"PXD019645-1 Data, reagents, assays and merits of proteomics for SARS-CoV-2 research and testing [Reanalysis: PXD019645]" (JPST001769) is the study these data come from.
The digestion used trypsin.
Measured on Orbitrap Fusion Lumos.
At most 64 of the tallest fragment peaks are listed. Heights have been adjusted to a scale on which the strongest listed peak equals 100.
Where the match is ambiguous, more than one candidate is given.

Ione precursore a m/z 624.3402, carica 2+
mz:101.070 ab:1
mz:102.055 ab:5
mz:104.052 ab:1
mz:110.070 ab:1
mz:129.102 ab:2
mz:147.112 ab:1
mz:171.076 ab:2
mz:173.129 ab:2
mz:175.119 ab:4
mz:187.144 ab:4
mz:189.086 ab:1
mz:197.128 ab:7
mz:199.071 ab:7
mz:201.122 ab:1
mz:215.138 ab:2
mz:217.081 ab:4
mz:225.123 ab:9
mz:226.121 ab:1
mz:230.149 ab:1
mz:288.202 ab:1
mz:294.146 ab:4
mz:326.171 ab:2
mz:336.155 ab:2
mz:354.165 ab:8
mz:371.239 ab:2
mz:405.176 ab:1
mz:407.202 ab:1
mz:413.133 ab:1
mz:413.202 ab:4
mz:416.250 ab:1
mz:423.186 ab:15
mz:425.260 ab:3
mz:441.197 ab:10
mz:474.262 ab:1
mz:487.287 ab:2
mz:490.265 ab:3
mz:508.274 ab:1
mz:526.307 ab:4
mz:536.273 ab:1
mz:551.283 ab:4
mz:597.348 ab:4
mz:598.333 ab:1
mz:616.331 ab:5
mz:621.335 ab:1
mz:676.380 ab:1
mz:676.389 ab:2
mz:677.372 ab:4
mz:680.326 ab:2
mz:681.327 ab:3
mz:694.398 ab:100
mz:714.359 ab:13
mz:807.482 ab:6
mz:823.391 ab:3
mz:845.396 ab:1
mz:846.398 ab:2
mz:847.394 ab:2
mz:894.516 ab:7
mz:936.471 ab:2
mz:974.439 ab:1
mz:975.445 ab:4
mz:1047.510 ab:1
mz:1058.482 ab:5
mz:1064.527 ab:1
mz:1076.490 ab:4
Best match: [Gln->pyro-Glu]-QLESLPATHIR
Confidence: 99%
Other contenders: -
Elemental formula: C55H90N16O17 | Theoretical neutral mass: 1246.6670 Da | Bond coverage: 9 of 10
Labelled peaks: 101.070 -> immonium Q; 102.055 -> immonium E; 110.070 -> immonium H; 173.129 -> int SL-28; 175.119 -> y_1; 189.086 -> int ES-28; 197.128 -> a_2; 199.071 -> int ES-18; 201.122 -> int SL; 217.081 -> int ES; 225.123 -> b_2; 288.202 -> y_2; 326.171 -> a_3; 336.155 -> b_3-18; 354.165 -> b_3; 407.202 -> int PATH; 413.202 -> a_4; 423.186 -> b_4-18; 425.260 -> y_3; 441.197 -> b_4; 526.307 -> y_4; 536.273 -> b_5-18; 597.348 -> y_5; 676.389 -> y_6-18; 677.372 -> y_6-17; 694.398 -> y_6; 807.482 -> y_7; 894.516 -> y_8